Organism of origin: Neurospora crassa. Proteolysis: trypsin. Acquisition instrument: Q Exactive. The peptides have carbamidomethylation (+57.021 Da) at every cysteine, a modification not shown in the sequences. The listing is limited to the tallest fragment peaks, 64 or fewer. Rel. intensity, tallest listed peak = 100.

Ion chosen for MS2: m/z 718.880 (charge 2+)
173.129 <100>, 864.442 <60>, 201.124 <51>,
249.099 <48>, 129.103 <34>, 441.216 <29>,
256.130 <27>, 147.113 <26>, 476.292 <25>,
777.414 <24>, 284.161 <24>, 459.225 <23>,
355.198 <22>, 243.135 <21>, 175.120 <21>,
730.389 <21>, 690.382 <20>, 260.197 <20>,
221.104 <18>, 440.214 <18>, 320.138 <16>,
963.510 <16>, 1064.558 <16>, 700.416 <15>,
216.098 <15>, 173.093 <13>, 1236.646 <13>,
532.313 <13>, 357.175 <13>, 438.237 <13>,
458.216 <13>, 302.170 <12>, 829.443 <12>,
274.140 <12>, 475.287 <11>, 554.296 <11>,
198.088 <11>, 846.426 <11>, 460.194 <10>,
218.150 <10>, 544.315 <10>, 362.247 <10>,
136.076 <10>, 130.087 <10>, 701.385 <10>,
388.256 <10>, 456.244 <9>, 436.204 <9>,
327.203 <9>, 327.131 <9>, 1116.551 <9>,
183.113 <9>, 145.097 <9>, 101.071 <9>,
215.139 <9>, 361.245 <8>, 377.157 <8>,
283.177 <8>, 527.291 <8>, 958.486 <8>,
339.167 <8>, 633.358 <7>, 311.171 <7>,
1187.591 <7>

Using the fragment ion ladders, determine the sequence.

From precursor m/z 718.880 and charge 2+, the neutral mass comes to 1435.745 Da.

y ions in order from the C-terminus, measured from water plus a proton (19.018):
y1 147.113: +128.095 = K
y2 218.150: +71.037 = A
y4 388.256: +170.106 = a gap (could be A + V, or G + L/I, in either order)
y5 475.287: +87.031 = S
y6 532.313: +57.026 = G
y7 633.358: +101.045 = T
y8 690.382: +57.024 = G
y9 777.414: +87.032 = S
y10 864.442: +87.028 = S
y11 963.510: +99.068 = V
y12 1064.558: +101.048 = T
y14 1236.646: +172.088 = a gap (could be A + T, in either order)
Step from the last y ion to MH+: 200.11 = a gap (could be L/I + S, or T + V, in either order)

Beginning at a proton (1.007), read the b ions from the N-terminus:
b2 201.124: +200.117 = a gap (could be L/I + S, or T + V, in either order)
b3 302.170: +101.046 = T

b 302.170 plus y 1064.558 differs from the neutral mass plus two protons by 71.03 = A

That gives <200.117>TATVSSGTGS<170.106>AK; these steps do not settle the rest.

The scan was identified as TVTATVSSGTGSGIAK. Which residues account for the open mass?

200.117 = TV (calculated 200.116)
170.106 = GI (calculated 170.106)
The peptide's calculated mass is 1435.752 Da.

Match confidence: 99%
Ions assigned: y1-18 (129.103); y1-17 (130.087); int(TA-28) (145.097); y1 (147.113); int(TA) (173.093); a2 (173.129); b2-18 (183.113); int(GTG-18) (198.088); b2 (201.124); int(GTG) (216.098); y2 (218.150); int(TAT-18) (256.130); int(TAT) (274.140); b3-18 (284.161); b3 (302.170); b4-18 (355.198); y4 (388.256); b5-18 (456.244); y5 (475.287); y6 (532.313); y7 (633.358); y8 (690.382); y9 (777.414); y10-18 (846.426); y10 (864.442); y11 (963.510); y12 (1064.558); y14 (1236.646)